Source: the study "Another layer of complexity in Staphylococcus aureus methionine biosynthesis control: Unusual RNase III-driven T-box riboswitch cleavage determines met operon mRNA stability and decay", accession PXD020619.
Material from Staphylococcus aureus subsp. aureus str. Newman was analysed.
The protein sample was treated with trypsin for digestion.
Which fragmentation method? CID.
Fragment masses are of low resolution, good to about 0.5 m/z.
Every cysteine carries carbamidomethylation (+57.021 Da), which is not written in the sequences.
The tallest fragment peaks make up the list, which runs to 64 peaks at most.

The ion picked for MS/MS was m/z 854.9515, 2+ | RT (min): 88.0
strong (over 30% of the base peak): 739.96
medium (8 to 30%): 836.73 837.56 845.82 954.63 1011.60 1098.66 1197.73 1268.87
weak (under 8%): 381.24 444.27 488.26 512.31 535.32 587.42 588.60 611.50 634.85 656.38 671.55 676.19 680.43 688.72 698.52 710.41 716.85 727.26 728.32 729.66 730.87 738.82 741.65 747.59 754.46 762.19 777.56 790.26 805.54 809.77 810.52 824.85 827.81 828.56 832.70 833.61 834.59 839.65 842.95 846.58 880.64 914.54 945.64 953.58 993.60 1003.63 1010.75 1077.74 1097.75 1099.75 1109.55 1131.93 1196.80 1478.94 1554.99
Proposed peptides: {"VMPLAVSGPFHSSLMK(+8)": "99%"}
Mods: a heavy SILAC label on K16; Elemental formula: C71[13C]6H125N17[15N]2O20S2; Matched intensity: 60%; Bonds covered: 9 of 15; Measured neutral mass: 1707.888 Da
Interpreted peaks: {"512.31": "b5", "611.50": "b6", "680.43": "b7-H2O", "698.52": "b7", "710.41": "y6", "739.96": "y14^2", "805.54": "y15^2", "845.82": "precursor-H2O^2", "954.63": "y8", "993.60": "y9-H2O", "1011.60": "y9", "1098.66": "y10", "1099.75": "y10 iso1", "1197.73": "y11", "1268.87": "y12", "1478.94": "y14", "1554.99": "b15"}